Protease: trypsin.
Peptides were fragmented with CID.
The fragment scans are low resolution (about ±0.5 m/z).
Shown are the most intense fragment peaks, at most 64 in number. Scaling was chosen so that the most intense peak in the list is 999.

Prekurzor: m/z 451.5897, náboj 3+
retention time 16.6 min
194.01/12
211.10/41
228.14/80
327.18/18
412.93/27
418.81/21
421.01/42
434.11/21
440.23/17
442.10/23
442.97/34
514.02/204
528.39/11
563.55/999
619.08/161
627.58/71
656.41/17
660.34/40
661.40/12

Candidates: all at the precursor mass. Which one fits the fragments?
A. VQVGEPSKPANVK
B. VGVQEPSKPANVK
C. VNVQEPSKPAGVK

Answer: A
b and y ions matched in the spectrum: 9 for A, 5 for B and 2 for C.

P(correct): 0.99
Peak annotations:
ion	m/z
b2-NH3	211.10
b2	228.14
b3	327.18
y12^3	418.81
y8^2	421.01
y10^2	514.02
y11^2	563.55
y12^2	627.58
y6	656.41